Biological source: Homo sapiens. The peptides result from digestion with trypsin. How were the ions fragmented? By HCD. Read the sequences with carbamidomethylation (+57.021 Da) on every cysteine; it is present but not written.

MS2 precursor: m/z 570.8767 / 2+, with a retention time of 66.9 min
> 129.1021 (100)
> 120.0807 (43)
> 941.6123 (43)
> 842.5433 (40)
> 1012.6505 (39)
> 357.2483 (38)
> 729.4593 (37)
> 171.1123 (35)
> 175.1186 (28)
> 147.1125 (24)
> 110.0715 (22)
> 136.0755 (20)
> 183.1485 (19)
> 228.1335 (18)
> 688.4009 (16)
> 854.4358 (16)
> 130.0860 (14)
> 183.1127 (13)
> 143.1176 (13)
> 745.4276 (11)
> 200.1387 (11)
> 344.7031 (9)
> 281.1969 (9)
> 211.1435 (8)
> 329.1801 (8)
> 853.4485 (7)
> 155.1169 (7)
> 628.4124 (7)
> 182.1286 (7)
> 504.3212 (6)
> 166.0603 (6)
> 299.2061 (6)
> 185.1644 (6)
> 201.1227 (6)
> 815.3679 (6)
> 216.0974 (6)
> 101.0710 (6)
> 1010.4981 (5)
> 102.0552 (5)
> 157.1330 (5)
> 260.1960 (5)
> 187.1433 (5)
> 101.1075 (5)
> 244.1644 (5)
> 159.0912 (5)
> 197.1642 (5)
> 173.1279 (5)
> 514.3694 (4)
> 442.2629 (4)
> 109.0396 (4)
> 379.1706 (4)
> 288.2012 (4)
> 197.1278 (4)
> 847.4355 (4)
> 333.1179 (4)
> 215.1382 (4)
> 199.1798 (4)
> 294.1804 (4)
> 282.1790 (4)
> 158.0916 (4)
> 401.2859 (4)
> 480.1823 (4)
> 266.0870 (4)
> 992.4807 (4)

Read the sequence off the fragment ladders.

The precursor, m/z 570.8767 with charge state 2+, has neutral mass 1139.739 Da.

y ladder, read from the C-terminal end, beginning with water plus a proton (19.018):
y1 175.1186: +156.1008 = R
y2 288.2012: +113.0826 = L/I
y3 401.2859: +113.0847 = L/I
y4 514.3694: +113.0835 = L/I
y5 628.4124: +114.0430 = N
y6 729.4593: +101.0469 = T
y7 842.5433: +113.0840 = L/I
y8 941.6123: +99.0690 = V
y9 1012.6505: +71.0382 = A
Last y ion to MH+: 128.10 = K

From a start of one proton (1.007), the b ions read from the N-terminal end:
b2 200.1387: +199.1314 = a gap (could be A + K, in either order)
b3 299.2061: +99.0674 = V

Matched to KAVITNILLR, 1139.739 Da calc. Note that the steps do not separate L from I.

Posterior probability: 0.99
Assignments: 941.61 y8, 842.54 y7, 1012.65 y9, 729.46 y6, 175.12 y1, 183.11 b2-17, 200.14 b2, 281.20 b3-18, 329.18 int ITN, 628.41 y5, 182.13 b2-18, 299.21 b3, 101.11 a1, 514.37 y4, 442.26 int ITNI, 288.20 y2, 282.18 b3-17, 158.09 y1-17, 401.29 y3